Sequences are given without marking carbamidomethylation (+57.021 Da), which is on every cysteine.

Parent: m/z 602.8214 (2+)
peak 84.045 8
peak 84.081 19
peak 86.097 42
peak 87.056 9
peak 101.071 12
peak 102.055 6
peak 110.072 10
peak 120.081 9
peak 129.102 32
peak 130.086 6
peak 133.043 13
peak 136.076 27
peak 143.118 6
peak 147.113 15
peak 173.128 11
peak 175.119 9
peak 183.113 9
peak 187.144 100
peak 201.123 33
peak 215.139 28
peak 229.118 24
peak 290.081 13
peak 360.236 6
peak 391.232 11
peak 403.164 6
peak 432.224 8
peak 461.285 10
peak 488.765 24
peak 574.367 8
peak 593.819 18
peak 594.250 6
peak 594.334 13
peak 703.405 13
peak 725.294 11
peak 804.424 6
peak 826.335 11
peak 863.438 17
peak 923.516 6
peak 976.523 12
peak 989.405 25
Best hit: EVLCELTGRK (firm)
Mods: only the fixed ones
Elemental formula: C50H89N15O17S
Monoisotopic mass: 1203.6282 Da
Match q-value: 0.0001
Protein: Pyruvate dehydrogenase E1 component subunit alpha (NEMVEDRAFT_v1g233533, A7SRY1)
Residues: 136-145
Species: Nematostella vectensis
Residues the ladder does not order: E1-V2, G8-R9
Identified fragments:
84.045,Imm-E-H2O
84.081,Imm-K-NH3
86.097,Imm-L/I
102.055,a1
129.102,y1-H2O
130.086,y1-NH3
133.043,Imm-C(cam)
147.113,y1
201.123,a2
229.118,b2
360.236,y3
403.164,int LCE
432.224,y7++
461.285,y4
488.765,y8++
574.367,y5
593.819,precursor-H2O++
703.405,y6
863.438,y7
976.523,y8

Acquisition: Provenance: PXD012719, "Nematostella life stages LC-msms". This sample is of Nematostella vectensis origin. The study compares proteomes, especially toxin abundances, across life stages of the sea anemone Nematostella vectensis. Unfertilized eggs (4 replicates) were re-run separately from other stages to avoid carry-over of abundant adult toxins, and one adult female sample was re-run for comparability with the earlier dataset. The protease used was trypsin. Mass spectrometer: Q Exactive. Fragmentation method: HCD.